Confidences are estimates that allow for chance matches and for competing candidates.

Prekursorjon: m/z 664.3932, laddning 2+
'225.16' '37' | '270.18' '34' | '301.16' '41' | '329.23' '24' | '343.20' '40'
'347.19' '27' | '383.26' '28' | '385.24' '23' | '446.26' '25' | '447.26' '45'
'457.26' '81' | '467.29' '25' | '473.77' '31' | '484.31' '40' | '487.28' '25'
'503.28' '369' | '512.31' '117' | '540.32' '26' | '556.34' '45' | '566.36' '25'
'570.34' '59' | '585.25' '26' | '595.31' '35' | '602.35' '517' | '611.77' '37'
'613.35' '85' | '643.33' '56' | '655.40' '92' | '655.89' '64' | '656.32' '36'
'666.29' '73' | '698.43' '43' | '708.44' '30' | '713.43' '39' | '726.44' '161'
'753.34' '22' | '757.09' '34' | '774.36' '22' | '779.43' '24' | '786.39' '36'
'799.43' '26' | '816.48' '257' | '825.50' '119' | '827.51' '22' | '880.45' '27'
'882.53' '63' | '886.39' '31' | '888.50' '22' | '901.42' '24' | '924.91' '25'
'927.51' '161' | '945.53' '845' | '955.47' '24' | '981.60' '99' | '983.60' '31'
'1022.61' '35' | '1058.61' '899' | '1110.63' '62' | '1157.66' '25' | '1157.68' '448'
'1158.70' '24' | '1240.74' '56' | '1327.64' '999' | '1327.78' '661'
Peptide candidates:
  GIVLEK(+86.04)VGVEAK	good
Mods: hydroxyisobutyrylation on K6; Calculated monoisotopic mass: 1326.7759 Da; Error: -3.0 ppm; Explained intensity: 70%; Cleavages seen: 9 of 11; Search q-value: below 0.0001; Observed mass: 1326.772 Da; Residues the ladder does not order: G1-I2, A11-K12
Peaks accounted for:
- 270.18: b3
- 347.19: y3
- 383.26: b4
- 446.26: y4
- 457.26: LEK(+86.04) internal
- 484.31: a5
- 503.28: y5
- 512.31: b5
- 556.34: VLEK(+86.04) internal
- 570.34: y10-H2O++
- 602.35: y6
- 655.40: parent-H2O++
- 655.89: parent-NH3++
- 708.44: b6-H2O
- 726.44: b6
- 816.48: y7
- 825.50: b7
- 882.53: b8
- 927.51: y8-H2O
- 945.53: y8
- 981.60: b9
- 1058.61: y9
- 1110.63: b10
- 1157.68: y10
- 1327.78: parent

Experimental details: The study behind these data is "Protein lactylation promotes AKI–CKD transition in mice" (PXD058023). Source species: Mus musculus. Conditions of this sample: material: kidney. Protein digestion was performed with trypsin. Recorded on timsTOF Pro. Fragment peaks have been charge-reduced to 1+ wherever their charge could be determined.